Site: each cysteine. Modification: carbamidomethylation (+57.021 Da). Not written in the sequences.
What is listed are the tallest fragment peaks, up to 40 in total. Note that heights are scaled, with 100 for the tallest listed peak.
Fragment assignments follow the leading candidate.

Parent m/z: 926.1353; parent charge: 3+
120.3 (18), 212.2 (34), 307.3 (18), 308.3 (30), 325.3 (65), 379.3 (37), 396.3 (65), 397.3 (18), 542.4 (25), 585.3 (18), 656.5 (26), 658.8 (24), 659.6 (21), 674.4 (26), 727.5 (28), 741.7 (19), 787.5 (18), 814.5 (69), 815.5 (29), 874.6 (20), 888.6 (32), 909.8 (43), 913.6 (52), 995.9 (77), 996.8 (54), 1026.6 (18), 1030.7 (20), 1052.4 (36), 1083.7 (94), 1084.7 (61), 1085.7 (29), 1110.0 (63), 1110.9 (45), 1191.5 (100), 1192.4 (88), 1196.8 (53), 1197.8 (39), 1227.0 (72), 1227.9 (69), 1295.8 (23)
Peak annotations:
585.3 → y4
656.5 → y5 +A
727.5 → y6 +A
814.5 → y7 +S
913.6 → y8 +V
1026.6 → y9 +L
1083.7 → y10 +G
1196.8 → y11 +L
1295.8 → y12 +V
909.8 → y17^2+
995.9 → y19^2+ +TA
1052.4 → y20^2+ +I
1110.0 → y21^2+ +D
1191.5 → y22^2+ +Y
1227.0 → y23^2+ +A
212.2 → b2 +NP
325.3 → b3 +L
396.3 → b4 +A
674.4 → b6 +YD
787.5 → b7 +I
1030.7 → b10 +TAA
307.3 → b3-H2O
308.3 → b3-NH3
379.3 → b4-NH3
542.4 → y10^2+ or b5-NH3
741.7 → b14^2+ or y14-H2O^2+
888.6 → b8 or y25^3+
120.3 → Imm-F
397.3 → b4 isotope
815.5 → y7 isotope
1084.7 → y10 isotope
1197.8 → y11 isotope
Best hit: NPLAYDITAACSGFVLGLVSAACHIR
Assignment confidence: secure, 99%
Mods: only the fixed ones | Formula: C122H194N34O36S2 | Precursor mass error: +0.2 ppm | Cleavages seen: 17 of 25 | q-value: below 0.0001

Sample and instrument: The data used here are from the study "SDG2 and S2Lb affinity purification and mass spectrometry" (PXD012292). Sample from Arabidopsis thaliana. Experimental condition: material: seedlings; time: 10 days old. Cleavage enzyme: trypsin. Acquisition was done on Orbitrap Fusion. The fragment scans are low resolution (about ±0.5 m/z).